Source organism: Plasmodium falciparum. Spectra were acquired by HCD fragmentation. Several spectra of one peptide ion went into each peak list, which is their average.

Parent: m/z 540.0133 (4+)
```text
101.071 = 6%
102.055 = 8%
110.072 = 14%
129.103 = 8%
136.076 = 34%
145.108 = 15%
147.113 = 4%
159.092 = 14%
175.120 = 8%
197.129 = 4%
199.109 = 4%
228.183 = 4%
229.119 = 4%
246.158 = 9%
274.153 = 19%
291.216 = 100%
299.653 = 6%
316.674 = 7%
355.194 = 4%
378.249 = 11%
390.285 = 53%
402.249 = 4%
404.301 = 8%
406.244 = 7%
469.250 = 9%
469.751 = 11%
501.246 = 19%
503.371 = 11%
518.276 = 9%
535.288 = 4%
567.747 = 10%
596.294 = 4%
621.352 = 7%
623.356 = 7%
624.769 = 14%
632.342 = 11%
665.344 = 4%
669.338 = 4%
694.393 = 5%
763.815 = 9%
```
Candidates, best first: {"[iTRAQ4plex]-EPFFC[Carbamidomethyl]GHDNYDQLVK[iTRAQ4plex]": "99%"}
Modified residues: an iTRAQ 4-plex tag on the N-terminus, carbamidomethylation on C5 and an iTRAQ 4-plex tag on K15 | Formula: C92[13C]6H141N23[15N]2O28S | Calculated mass: 2156.0241 Da | Matched intensity: 64% | Backbone bonds with an ion: 9 of 14
Peak labels:
- imm Q, 101.071
- imm E, 102.055
- imm H, 110.072
- imm Y, 136.076
- cleaved tag, 145.108
- a_1+, 246.158
- b_1+, 274.153
- y_1+, 291.216
- y_2+, 390.285
- y_3+, 503.371
- b_3+, 518.276
- b_8++, 567.747
- b_9++, 624.769
- b_4+, 665.344
- b_11++, 763.815